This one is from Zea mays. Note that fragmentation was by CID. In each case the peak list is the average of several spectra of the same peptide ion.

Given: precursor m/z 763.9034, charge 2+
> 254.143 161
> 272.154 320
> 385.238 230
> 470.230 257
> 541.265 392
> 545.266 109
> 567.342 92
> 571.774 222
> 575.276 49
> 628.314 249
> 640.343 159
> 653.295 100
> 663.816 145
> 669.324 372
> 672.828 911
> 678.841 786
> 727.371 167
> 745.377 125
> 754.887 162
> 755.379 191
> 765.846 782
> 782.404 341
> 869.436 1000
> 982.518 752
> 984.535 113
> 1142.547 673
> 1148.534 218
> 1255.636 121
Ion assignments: 254.143 (b3-H2O); 272.154 (b3); 385.238 (b4); 470.230 (y4); 541.265 (y5); 545.266 (b5); 571.774 (y10^2+); 628.314 (y11^2+); 640.343 (b6-H2O); 669.324 (y6); 678.841 (y12^2+); 727.371 (b7-H2O); 745.377 (b7); 754.887 (p-H2O^2+); 755.379 (p-NH3^2+); 782.404 (y7); 869.436 (y8); 982.518 (y9); 1142.547 (y10); 1255.636 (y11)
Call: AVTIC[+57.0215]LSIQAEHGK - near certain
Modifications: carbamidomethylation on C5; Chemical formula: C65H111N19O21S; Intensity explained: 74%; Cleavages seen: 9 of 13